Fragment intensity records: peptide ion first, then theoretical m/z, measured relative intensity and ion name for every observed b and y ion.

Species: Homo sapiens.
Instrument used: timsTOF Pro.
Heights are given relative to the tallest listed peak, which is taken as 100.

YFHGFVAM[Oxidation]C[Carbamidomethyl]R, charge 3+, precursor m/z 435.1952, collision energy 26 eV
335.150	36	y(2)
400.183	34	y(6)(2+)
448.198	40	b(3)
482.185	60	y(3)
485.218	15	b(8)(2+)
497.223	40	y(8)(2+)
505.219	31	b(4)
553.222	100	y(4)
570.758	38	y(9)(2+)
652.288	79	b(5)
652.291	50	y(5)
751.356	23	b(6)
799.359	36	y(6)
822.393	35	b(7)
856.380	22	y(7)

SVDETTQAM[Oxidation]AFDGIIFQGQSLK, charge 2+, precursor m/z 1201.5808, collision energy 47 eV
260.197	26	y(2)
302.135	21	b(3)
347.229	22	y(3)
431.177	42	b(4)
475.287	23	y(4)
532.225	31	b(5)
532.309	100	y(5)
633.273	32	b(6)
660.367	72	y(6)
761.331	54	b(7)
807.436	99	y(7)
832.368	45	b(8)
920.520	58	y(8)
979.404	42	b(9)
1033.604	21	y(9)
1050.441	32	b(10)
1090.625	35	y(10)
1197.509	19	b(11)
1205.652	33	y(11)
1312.536	14	b(12)
1352.721	17	y(12)
1369.558	10	b(13)
1423.758	15	y(13)
1482.642	18	b(14)
1570.793	8	y(14)
1595.726	15	b(15)
1641.831	18	y(15)

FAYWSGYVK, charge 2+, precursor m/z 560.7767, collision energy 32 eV
246.181	25	y(2)
382.176	31	b(3)
409.245	27	y(3)
466.266	33	y(4)
553.298	100	y(5)
568.255	7	b(4)
655.287	26	b(5)
712.309	7	b(6)
739.377	61	y(6)
902.441	51	y(7)
973.478	17	y(8)

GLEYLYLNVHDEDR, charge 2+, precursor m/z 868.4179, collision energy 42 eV
290.146	19	y(2)
300.155	70	b(3)
419.188	44	y(3)
463.219	98	b(4)
534.215	28	y(4)
576.303	100	b(5)
671.274	51	y(5)
739.366	38	b(6)
770.343	24	y(6)
852.450	27	b(7)
884.386	99	y(7)
997.470	55	y(8)
1160.533	49	y(9)
1273.617	44	y(10)
1565.723	28	y(12)

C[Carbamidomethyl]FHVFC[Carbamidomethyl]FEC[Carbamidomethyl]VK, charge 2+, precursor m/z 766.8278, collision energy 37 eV
308.106	50	b(2)
406.212	49	y(3)
445.165	100	b(3)
535.254	34	y(4)
544.234	90	b(4)
682.323	24	y(5)
691.302	79	b(5)
842.354	26	y(6)
851.333	54	b(6)
989.422	54	y(7)
1088.490	46	y(8)
1127.444	7	b(8)
1225.549	29	y(9)
1287.474	7	b(9)

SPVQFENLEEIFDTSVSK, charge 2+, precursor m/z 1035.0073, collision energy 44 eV
234.145	52	y(2)
284.160	71	b(3)
333.213	60	y(3)
412.219	100	b(4)
420.245	38	y(4)
521.293	52	y(5)
559.287	71	b(5)
636.320	88	y(6)
688.330	41	b(6)
783.388	69	y(7)
802.373	12	b(7)
896.472	54	y(8)
915.457	36	b(8)
1025.515	56	y(9)
1044.500	12	b(9)
1154.558	35	y(10)
1173.542	11	b(10)
1267.642	73	y(11)
1381.685	44	y(12)
1510.727	12	y(13)

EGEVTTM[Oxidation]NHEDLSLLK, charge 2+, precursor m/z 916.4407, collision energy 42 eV
260.197	39	y(2)
316.114	70	b(3)
516.230	100	b(5)
573.397	60	y(5)
617.278	54	b(6)
688.424	53	y(6)
764.313	53	b(7)
817.467	25	y(7)
1015.415	25	b(9)
1068.568	22	y(9)
1215.604	40	y(10)
1316.651	40	y(11)
1417.699	27	y(12)
1516.768	11	y(13)

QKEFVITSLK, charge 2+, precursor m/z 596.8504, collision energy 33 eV
260.197	56	y(2)
347.229	69	y(3)
448.277	100	y(4)
561.361	57	y(5)
660.429	43	y(6)
745.424	28	b(6)
807.497	49	y(7)
936.540	57	y(8)
1064.635	21	y(9)

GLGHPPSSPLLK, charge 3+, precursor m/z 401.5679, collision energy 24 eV
260.197	19	y(2)
419.755	94	y(8)(2+)
470.334	45	y(4)
488.285	100	y(9)(2+)
557.366	70	y(5)
741.451	57	y(7)
838.503	46	y(8)

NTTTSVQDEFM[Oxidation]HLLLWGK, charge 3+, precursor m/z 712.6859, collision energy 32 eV
204.134	49	y(2)
216.098	100	b(2)
317.146	60	b(3)
390.214	56	y(3)
433.766	54	y(7)(2+)
503.298	30	y(4)
507.284	20	y(8)(2+)
580.818	33	y(9)(2+)
604.294	33	b(6)
616.382	56	y(5)
645.339	41	y(10)(2+)
702.853	27	y(11)(2+)
729.466	35	y(6)
766.882	40	y(12)(2+)
816.416	59	y(13)(2+)
859.932	82	y(14)(2+)
866.525	18	y(7)
910.456	37	y(15)(2+)
960.980	61	y(16)(2+)
995.472	18	b(17)(2+)
1013.560	20	y(8)
1160.629	18	y(9)
1289.671	16	y(10)
1404.698	8	y(11)

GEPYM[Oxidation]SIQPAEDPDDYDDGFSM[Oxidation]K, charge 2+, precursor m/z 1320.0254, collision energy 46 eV
447.187	60	b(4)
528.249	100	y(4)
585.270	69	y(5)
594.223	44	b(5)
681.255	35	b(6)
700.297	56	y(6)
794.339	76	b(7)
815.324	65	y(7)
922.398	34	b(8)
978.387	30	y(8)
1019.450	18	b(9)
1093.414	83	y(9)
1219.530	27	b(11)
1305.494	46	y(11)
1334.557	40	b(12)
1420.521	83	y(12)
1661.664	86	b(15)

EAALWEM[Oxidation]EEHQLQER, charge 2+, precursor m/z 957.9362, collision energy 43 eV
272.124	100	b(3)
385.208	51	b(4)
432.220	51	y(3)
545.304	59	y(4)
673.363	45	y(5)
700.330	42	b(6)
810.422	44	y(6)
847.365	61	b(7)
939.464	55	y(7)
976.408	39	b(8)
1068.507	22	y(8)
1215.542	54	y(9)
1242.510	9	b(10)
1344.585	9	y(10)
1530.664	39	y(11)

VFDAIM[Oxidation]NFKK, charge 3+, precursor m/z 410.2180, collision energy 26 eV
275.208	33	y(2)
362.171	13	b(3)
398.723	54	y(6)(2+)
422.276	37	y(3)
491.755	47	y(8)(2+)
536.319	34	y(4)
565.289	40	y(9)(2+)
683.354	100	y(5)
693.328	31	b(6)
796.439	41	y(6)
867.476	18	y(7)
982.503	24	y(8)

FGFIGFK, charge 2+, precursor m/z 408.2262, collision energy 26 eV
294.181	35	y(2)
351.203	72	y(3)
352.166	12	b(3)
464.287	48	y(4)
465.250	17	b(4)
522.271	32	b(5)
611.355	49	y(5)
668.377	100	y(6)